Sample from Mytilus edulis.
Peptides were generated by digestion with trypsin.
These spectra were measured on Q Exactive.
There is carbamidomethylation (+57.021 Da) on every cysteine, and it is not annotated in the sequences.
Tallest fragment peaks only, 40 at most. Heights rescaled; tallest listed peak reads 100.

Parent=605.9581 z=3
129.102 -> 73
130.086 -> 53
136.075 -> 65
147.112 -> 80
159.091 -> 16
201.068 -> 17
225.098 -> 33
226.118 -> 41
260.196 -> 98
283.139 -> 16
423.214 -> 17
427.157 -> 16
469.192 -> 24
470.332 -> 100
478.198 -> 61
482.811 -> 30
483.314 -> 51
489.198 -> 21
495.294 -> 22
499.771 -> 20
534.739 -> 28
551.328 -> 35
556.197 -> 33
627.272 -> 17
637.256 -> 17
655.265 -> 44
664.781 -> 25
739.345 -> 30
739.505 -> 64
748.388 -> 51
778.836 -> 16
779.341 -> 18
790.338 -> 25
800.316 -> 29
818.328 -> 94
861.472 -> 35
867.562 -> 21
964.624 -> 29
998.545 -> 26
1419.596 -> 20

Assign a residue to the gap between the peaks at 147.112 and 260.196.
The residue matching the gap of 113.084 is leucine or isoleucine (L/I), residue mass 113.084.

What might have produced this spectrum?
  HSSDEVYHIMELDLK [99%]

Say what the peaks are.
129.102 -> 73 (y1-H2O)
130.086 -> 53 (y1-NH3)
136.075 -> 65 (imm(Y))
147.112 -> 80 (y1)
159.091 -> 16 (?)
201.068 -> 17 (?)
225.098 -> 33 (b2)
226.118 -> 41 (?)
260.196 -> 98 (y2)
283.139 -> 16 (?)
423.214 -> 17 (?)
427.157 -> 16 (b4)
469.192 -> 24 (b8-H2O++)
470.332 -> 100 (?)
478.198 -> 61 (b8++)
482.811 -> 30 (?)
483.314 -> 51 (?)
489.198 -> 21 (MELD internal)
495.294 -> 22 (?)
499.771 -> 20 (y8++)
534.739 -> 28 (b9++)
551.328 -> 35 (?)
556.197 -> 33 (b5)
627.272 -> 17 (a6)
637.256 -> 17 (b6-H2O)
655.265 -> 44 (b6)
664.781 -> 25 (b11++)
739.345 -> 30 (?)
739.505 -> 64 (?)
748.388 -> 51 (y6)
778.836 -> 16 (b13++)
779.341 -> 18 (b13++ 13C)
790.338 -> 25 (a7)
800.316 -> 29 (b7-H2O)
818.328 -> 94 (b7)
861.472 -> 35 (y7)
867.562 -> 21 (?)
964.624 -> 29 (?)
998.545 -> 26 (?)
1419.596 -> 20 (?)

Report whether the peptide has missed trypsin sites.
Missed sites: 0.

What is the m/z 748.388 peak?
Ion: y6. m/z: 748.388. Corresponds to the last 6 residues (MELDLK), charge 1+.